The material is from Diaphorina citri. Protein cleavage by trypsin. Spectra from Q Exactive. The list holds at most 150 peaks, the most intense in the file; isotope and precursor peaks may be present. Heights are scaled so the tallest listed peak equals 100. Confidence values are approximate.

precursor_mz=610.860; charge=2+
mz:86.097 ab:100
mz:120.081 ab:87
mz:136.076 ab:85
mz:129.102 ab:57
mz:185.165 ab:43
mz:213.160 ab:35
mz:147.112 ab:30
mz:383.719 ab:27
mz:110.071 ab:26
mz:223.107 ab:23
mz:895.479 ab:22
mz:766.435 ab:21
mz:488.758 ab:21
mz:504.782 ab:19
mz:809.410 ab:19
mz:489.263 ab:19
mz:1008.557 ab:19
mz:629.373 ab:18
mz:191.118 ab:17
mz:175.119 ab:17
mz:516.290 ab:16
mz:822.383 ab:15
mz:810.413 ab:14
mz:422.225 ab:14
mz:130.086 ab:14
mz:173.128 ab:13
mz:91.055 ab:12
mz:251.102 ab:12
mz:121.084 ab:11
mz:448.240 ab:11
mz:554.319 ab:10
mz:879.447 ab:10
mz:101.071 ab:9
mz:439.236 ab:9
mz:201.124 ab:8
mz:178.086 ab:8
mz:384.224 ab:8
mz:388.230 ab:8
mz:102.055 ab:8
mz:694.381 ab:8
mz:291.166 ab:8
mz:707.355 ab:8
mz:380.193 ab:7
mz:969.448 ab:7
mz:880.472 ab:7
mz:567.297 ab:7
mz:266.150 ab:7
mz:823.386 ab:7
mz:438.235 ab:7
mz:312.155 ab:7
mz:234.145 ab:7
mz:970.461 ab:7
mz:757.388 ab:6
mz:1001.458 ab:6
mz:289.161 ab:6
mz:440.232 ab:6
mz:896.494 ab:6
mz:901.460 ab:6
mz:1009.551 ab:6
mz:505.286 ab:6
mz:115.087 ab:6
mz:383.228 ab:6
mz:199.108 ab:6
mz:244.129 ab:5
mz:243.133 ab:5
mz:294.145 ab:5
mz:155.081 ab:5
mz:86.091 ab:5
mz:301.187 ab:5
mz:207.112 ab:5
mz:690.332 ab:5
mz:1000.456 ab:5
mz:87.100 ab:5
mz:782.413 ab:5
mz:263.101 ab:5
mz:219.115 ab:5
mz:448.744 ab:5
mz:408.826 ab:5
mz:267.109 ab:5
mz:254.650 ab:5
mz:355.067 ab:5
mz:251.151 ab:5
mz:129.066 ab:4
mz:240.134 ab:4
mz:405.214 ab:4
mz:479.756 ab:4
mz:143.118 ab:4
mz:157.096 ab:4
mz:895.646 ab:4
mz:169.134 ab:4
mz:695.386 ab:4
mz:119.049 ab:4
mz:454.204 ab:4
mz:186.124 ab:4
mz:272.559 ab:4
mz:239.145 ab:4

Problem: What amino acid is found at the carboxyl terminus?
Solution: That is arginine (R).

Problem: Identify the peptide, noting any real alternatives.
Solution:
- LVIEHIQVNR [0.99]

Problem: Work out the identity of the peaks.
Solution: 86.097 is imm L/I, 87.100 is imm L/I 13C, 101.071 is imm Q, 102.055 is imm E, 110.071 is imm H, 175.119 is y1, 185.165 is a2, 213.160 is b2, 289.161 is y2, 380.193 is int IEH, 383.719 is y6²⁺, 384.224 is y6²⁺ 13C, 388.230 is y3, 439.236 is y7-H2O²⁺, 448.240 is y7²⁺, 448.744 is y7²⁺ 13C, 504.782 is y8²⁺, 505.286 is y8²⁺ 13C, 516.290 is y4, 554.319 is y9²⁺, 629.373 is y5, 766.435 is y6, 895.479 is y7, 1008.557 is y8

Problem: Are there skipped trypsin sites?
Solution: No.

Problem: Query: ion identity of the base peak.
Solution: You are looking at imm L/I at m/z 86.097, which corresponds to the immonium ion of leucine or isoleucine.